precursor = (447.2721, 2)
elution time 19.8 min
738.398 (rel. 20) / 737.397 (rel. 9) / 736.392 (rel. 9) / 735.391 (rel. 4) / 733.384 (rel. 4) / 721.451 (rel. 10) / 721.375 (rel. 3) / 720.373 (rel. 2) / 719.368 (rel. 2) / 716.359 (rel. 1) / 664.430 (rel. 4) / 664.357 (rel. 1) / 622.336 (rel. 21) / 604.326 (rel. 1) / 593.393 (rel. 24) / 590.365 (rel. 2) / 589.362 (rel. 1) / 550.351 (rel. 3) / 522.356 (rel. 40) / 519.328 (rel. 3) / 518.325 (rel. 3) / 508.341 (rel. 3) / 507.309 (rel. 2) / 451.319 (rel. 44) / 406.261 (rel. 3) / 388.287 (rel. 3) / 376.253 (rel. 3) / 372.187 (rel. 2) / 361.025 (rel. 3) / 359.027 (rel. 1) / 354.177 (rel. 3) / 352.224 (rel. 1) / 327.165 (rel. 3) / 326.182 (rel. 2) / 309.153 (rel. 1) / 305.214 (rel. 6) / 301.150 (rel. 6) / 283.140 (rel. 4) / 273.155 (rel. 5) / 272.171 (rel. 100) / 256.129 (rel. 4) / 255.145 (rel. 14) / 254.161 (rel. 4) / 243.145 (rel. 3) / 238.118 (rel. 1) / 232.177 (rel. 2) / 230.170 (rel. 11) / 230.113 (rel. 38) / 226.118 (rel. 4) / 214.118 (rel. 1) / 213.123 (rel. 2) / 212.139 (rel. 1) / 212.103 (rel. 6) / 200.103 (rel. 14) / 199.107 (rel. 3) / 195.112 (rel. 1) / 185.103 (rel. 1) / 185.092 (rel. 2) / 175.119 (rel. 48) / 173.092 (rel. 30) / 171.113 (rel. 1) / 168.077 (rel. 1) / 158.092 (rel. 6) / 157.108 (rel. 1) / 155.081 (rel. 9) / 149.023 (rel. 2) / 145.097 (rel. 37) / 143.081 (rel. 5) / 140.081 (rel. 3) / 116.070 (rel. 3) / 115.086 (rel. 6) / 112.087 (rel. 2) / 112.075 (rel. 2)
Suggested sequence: TAGAAAK[TMTpro]
Confidence in the match: fairly high
Modified residues: a TMTpro tag on K7
Monoisotopic mass: 892.5303 Da
Intensity explained: 46%
Bonds covered: 5 of 6
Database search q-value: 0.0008
Source protein: Histone H1.1 (H1-1, P43275)
Location: 138-144
Precursor neutral mass: 892.530 Da
Interpreted peaks: 115.09 internal AA-CO | 143.08 internal AA | 145.10 a2 | 155.08 b2-H2O | 173.09 b2 | 200.10 internal AGA | 212.10 b3-H2O | 214.12 internal AAA | 230.11 b3 | 273.16 a4 | 283.14 b4-H2O | 301.15 b4 | 305.21 cleaved tag | 354.18 b5-H2O | 372.19 b5 | 451.32 y1 | 522.36 y2 | 593.39 y3 | 664.43 y4 | 721.45 y5

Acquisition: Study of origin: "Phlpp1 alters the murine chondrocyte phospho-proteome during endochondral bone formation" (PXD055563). The origin of the sample is Mus musculus. Sample details: material: chondrocytes; extract: total protein (unenriched); fraction: 03. The proteins underwent trypsin digestion. Instrument of acquisition: Orbitrap Fusion Lumos.